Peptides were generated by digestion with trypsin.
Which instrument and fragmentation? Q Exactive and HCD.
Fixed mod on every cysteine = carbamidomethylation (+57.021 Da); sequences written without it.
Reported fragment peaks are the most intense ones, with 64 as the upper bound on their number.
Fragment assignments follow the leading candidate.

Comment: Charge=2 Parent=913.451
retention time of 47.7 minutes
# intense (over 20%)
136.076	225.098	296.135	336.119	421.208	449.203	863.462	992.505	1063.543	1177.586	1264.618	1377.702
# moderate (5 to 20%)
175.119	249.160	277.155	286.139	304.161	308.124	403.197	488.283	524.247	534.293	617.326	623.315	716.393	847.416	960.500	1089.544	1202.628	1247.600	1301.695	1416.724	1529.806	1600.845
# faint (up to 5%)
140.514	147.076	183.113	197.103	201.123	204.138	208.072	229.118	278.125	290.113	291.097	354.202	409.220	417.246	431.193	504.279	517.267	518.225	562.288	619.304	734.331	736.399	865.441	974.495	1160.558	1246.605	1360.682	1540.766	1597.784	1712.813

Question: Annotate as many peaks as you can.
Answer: [(175.119, "y1"), (304.161, "y2"), (417.246, "y3"), (488.283, "y4"), (617.326, "y5"), (716.393, "y6"), (863.462, "y7"), (992.505, "y8"), (1063.543, "y9"), (1177.586, "y10"), (1264.618, "y11"), (1377.702, "y12"), (1540.766, "y13"), (1597.784, "y14"), (1712.813, "y15"), (229.118, "b2"), (286.139, "b3"), (449.203, "b4"), (562.288, "b5"), (974.495, "y8-H2O"), (1160.558, "y10-NH3"), (1246.605, "y11-H2O"), (1247.600, "y11-NH3"), (1360.682, "y12-NH3"), (431.193, "b4-H2O"), (201.123, "a2"), (421.208, "a4"), (534.293, "a5"), (249.160, "YI-CO internal"), (277.155, "YI internal"), (336.119, "N[+0.9840]GY internal"), (136.076, "immonium Y")]

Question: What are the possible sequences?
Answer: LN[+0.9840]GYISNAEFVEAIER
Estimated probability: 0.99